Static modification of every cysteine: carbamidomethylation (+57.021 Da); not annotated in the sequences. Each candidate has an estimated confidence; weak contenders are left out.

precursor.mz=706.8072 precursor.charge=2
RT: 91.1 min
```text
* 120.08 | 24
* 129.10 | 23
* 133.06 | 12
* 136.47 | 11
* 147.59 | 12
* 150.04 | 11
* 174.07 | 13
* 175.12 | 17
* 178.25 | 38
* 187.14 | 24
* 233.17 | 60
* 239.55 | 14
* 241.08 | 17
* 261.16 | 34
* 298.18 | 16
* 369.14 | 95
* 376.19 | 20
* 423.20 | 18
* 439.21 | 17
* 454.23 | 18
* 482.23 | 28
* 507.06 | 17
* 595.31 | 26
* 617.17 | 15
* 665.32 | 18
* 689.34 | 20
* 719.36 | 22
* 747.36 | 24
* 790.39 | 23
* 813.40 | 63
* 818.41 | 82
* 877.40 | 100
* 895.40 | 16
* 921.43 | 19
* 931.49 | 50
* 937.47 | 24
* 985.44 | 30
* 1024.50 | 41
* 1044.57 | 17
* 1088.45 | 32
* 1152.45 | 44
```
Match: LFDCPDELM[Oxidation]EK
Confidence: 0.99
Could also be: none
Modified residues: oxidation on M9 | Bond coverage: 5 of 10 | From protein: DeHydrogenases, Short chain (dhs-19, Q22392) | Taxon: Caenorhabditis elegans | Observed mass: 1411.600 Da | Stretches of unproven order: L1-F2, P5-D6, E7-L8, M9-K11
Peak labels:
m/z 120.08: immonium F
m/z 129.10: y1-H2O
m/z 233.17: a2
m/z 261.16: b2
m/z 376.19: b3
m/z 423.20: y3
m/z 665.32: y5
m/z 813.40: y7-CH4SO
m/z 877.40: y7
m/z 1152.45: y9

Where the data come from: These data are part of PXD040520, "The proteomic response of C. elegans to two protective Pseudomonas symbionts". Species of origin: Caenorhabditis elegans. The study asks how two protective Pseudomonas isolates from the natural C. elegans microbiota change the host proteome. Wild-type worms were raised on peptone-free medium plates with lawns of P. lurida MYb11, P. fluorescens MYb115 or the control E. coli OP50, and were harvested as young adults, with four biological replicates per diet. Recorded for this sample: material: whole body; genotype: wild type; treatment: Escherichia coli OP50 (control); time: 12 h post L4 (young adult); medium: peptone-free medium plates. The protease here was trypsin. Spectra from Orbitrap Fusion Lumos, fragmentation method HCD.